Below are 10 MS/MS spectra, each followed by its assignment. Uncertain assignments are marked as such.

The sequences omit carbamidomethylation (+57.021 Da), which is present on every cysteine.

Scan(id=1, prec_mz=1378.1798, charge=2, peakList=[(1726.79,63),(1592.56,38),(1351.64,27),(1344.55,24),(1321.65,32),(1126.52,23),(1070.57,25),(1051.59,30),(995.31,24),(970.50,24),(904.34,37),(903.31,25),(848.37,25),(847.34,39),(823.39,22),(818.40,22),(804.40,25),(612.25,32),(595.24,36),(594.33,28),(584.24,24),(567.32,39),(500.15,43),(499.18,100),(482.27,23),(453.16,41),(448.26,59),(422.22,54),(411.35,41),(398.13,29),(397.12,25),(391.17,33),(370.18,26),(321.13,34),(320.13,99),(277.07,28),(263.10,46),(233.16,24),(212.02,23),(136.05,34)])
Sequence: VYGVPTGNEIPVWEDEFFLDTSLK
Estimated confidence: 60%
Peaks accounted for:
136.05  imm Y
263.10  b2
320.13  b3
391.17  a4
448.26  y4
823.39  y7
970.50  y8

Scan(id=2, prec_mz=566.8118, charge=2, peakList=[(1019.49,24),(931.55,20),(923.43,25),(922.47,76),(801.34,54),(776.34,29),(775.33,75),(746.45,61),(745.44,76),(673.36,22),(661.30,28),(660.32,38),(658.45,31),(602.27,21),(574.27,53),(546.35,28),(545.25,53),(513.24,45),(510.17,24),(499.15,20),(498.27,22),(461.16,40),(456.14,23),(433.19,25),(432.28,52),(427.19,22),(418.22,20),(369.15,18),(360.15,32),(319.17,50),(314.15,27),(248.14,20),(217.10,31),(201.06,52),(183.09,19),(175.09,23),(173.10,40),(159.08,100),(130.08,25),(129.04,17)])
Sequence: LPFDFPQLR
Estimated confidence: 98%
Precursor error: +1.2 ppm | Share of listed intensity explained: 27%
Peaks accounted for:
175.09  y1
183.09  a2
510.17  y8++
513.24  y4
602.27  b5-H2O
660.32  y5
775.33  y6
776.34  y6 isotope
922.47  y7
923.43  y7 isotope
1019.49  y8

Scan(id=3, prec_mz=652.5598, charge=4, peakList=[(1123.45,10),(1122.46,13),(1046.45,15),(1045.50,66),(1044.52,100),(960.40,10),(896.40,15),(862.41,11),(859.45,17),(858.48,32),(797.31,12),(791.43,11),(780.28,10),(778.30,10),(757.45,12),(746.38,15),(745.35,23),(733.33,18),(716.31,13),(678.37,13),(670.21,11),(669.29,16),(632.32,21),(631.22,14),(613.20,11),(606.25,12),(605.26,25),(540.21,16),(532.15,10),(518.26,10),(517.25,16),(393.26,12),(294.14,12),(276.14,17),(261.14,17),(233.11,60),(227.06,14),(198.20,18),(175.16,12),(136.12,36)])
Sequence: no reliable match

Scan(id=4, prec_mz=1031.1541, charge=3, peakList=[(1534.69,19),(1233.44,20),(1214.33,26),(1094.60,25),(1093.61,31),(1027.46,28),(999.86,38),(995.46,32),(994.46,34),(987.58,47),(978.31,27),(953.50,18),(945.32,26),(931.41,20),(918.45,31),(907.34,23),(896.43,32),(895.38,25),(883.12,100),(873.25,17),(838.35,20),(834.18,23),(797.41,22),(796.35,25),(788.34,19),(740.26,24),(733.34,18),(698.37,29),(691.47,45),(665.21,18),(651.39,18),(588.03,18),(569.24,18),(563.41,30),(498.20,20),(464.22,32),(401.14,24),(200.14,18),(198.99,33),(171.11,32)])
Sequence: none found

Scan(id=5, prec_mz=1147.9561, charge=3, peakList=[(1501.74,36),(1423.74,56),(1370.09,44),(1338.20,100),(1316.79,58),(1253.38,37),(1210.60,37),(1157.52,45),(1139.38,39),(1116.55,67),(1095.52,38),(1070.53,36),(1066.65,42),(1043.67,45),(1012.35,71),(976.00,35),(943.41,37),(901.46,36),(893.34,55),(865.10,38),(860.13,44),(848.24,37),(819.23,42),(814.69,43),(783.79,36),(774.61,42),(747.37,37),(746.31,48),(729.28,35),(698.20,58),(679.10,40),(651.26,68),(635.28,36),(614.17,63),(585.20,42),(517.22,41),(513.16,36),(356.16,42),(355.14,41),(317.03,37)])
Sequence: QLDAFEPPPYLLASSKGNIPTSTSEPLKVTIK
Estimated confidence: 30%
Peaks accounted for:
814.69  y15++
1070.53  b20++
1370.09  y26++

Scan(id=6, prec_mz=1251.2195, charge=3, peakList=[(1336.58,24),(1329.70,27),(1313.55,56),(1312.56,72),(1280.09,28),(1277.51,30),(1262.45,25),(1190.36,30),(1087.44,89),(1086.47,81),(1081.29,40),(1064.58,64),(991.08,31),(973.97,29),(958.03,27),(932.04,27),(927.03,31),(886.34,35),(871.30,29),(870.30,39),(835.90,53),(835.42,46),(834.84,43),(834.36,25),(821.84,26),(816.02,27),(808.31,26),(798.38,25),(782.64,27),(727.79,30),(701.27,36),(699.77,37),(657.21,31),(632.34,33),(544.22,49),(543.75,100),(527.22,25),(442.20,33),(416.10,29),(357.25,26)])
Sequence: no peptide assigned

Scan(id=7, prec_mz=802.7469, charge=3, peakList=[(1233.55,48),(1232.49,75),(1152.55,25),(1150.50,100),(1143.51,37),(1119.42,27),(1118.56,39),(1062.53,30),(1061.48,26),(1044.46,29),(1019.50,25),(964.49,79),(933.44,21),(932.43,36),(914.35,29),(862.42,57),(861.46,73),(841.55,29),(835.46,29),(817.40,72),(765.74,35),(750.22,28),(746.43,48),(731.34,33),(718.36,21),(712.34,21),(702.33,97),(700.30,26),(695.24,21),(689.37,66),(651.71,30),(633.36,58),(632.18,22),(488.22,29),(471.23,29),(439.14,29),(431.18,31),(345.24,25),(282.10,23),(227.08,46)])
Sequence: not identified

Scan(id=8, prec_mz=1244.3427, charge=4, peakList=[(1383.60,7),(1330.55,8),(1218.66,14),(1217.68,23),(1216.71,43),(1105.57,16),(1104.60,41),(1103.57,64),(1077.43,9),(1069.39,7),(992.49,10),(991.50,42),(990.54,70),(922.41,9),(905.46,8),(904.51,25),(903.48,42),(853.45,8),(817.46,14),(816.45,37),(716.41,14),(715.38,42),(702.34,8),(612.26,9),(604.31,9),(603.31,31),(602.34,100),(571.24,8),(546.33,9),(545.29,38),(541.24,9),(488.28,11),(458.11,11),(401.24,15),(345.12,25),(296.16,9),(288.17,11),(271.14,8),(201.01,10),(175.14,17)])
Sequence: no reliable match

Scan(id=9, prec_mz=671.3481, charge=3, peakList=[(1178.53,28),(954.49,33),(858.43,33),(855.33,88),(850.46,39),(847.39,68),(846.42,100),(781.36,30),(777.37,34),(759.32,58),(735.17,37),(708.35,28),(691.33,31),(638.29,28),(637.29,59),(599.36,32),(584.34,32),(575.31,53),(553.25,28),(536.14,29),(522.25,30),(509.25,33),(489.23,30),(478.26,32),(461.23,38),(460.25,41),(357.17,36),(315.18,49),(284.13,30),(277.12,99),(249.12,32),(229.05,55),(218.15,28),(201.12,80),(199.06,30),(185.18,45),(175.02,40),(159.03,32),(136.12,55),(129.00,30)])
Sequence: DILEAAEGNGPVSALDTALR
Estimated confidence: 90%
Precursor error: +0.1 ppm | Share of listed intensity explained: 34%
Peaks accounted for:
175.02  y1
201.12  a2
229.05  b2
460.25  y4
522.25  y10++
575.31  y5
759.32  y7
777.37  b16++
781.36  b8-H2O
846.42  y8
847.39  y8 isotope

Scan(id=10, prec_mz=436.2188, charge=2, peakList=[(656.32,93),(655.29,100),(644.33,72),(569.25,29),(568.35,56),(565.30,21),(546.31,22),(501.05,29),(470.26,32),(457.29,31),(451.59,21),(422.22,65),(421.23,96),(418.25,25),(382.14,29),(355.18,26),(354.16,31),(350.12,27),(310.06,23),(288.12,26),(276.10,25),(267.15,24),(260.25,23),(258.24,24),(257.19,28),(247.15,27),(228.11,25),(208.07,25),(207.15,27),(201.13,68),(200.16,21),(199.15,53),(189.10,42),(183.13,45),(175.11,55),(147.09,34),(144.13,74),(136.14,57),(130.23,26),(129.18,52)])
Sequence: DTSFFVR
Estimated confidence: 80%
Peaks accounted for:
175.11  y1
189.10  a2
199.15  b2-H2O
257.19  y2-NH3
276.10  a3
421.23  y3
568.35  y4
655.29  y5

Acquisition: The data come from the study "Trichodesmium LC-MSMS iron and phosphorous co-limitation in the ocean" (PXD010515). The sample originates from Trichodesmium erythraeum IMS101. The sample: strain: IMS101. The proteins underwent trypsin digestion. Tandem mass spectra were obtained on Orbitrap Fusion. Expect fragment mass errors of up to 0.5 m/z.